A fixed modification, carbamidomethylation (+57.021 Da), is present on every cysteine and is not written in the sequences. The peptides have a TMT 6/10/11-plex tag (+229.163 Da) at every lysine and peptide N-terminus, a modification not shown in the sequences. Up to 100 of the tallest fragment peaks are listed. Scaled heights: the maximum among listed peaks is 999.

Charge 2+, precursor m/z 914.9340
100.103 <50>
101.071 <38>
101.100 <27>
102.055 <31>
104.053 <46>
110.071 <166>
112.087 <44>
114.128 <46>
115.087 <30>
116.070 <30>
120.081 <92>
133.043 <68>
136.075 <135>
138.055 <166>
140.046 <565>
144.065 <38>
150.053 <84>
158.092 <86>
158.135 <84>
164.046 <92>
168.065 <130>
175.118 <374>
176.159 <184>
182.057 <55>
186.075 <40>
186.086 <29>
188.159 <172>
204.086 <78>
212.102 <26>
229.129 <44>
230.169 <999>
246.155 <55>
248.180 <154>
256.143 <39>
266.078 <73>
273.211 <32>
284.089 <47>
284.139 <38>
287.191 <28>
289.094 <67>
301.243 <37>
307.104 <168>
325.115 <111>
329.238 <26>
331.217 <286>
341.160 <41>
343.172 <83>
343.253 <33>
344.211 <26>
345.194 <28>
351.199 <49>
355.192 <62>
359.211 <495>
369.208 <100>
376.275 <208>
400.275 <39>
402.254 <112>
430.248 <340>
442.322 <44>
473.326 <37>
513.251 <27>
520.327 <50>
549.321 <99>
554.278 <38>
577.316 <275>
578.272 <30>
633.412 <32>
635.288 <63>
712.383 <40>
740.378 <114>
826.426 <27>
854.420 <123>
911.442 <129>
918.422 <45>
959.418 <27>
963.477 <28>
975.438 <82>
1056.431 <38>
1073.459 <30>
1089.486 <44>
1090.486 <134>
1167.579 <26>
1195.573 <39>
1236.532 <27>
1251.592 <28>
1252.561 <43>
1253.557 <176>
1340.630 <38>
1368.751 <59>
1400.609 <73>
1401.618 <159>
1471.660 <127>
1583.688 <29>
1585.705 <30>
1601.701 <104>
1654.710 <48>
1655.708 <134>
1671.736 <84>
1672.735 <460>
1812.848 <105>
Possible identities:
#1 EAFYNGPWGSMNAR - 0.99
Share of listed intensity explained: 43% | Bond coverage: 10 of 13 | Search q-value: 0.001 | Precursor neutral mass: 1827.853 Da | Order not fixed by the main ion series: P7-W8, S10-N12
Marked peaks:
mz,ion
102.055,Imm-E
104.053,Imm-M
112.087,Imm-R-NH3
120.081,Imm-F
136.075,Imm-Y
158.092,y1-NH3
175.118,y1
229.129,y2-NH3
230.169,intact tag
246.155,y2
331.217,a1
341.160,int GPW
343.172,y3-NH3
359.211,b1
402.254,a2
430.248,b2
549.321,a3
577.316,b3
578.272,y5
635.288,y6
712.383,a4
740.378,b4
826.426,a5
854.420,b5
911.442,b6
918.422,y8
975.438,y9
1089.486,y10
1251.592,b9

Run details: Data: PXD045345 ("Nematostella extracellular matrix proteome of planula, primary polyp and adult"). Sample organism: Nematostella vectensis. Conditions of this sample: material: decellularized mesoglea (extracellular matrix). The digesting enzyme was trypsin. The instrument in this experiment was Q Exactive.